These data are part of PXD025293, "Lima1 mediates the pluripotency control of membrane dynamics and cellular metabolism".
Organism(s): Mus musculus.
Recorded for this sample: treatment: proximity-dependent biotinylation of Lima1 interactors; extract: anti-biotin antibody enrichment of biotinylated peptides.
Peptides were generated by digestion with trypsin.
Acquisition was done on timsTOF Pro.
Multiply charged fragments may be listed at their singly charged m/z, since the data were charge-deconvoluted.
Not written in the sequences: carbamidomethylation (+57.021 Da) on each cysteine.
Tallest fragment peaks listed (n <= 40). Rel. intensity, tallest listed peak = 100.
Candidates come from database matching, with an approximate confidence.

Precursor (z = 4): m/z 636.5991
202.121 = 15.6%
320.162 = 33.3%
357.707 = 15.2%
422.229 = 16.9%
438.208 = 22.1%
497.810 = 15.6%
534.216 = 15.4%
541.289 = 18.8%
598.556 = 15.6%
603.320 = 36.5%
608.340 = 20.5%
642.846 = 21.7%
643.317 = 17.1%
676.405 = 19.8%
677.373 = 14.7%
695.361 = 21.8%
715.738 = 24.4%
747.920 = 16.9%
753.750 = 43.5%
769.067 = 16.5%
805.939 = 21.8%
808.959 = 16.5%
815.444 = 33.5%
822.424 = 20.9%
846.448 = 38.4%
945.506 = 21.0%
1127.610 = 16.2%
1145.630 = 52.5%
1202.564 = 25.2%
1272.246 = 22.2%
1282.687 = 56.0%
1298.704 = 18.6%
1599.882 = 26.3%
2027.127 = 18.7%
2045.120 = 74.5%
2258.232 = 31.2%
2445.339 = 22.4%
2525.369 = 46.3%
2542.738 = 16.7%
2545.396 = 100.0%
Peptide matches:
  VWNVHSVLNVLHSLVDKSNINR (0.90)
Mods: none
Theoretical neutral mass: 2542.3768 Da
Precursor error: -3.7 ppm
Share of listed intensity explained: 40%
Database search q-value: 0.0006
Protein: Eukaryotic translation initiation factor 3 subunit L (Eif3l, Q8QZY1)
Organism: Mus musculus
Order not fixed by the main ion series: N3-V4, H5-V7, L8-N9, V10-L11, S13-L14, D16-K17, S18-R22
Annotation: y(5) at 603.320 | y(7) at 846.448 | y(8) at 945.506 | y(10) at 1145.630 | y(11) at 1282.687 | y(13)^2 at 747.920 | y(18) at 2045.120 | y(20) at 2258.232 | y(21)^3 at 815.444 | b(7) at 822.424 | y(10)-18 at 1127.610 | y(18)-18 at 2027.127 | internal NVHS at 438.208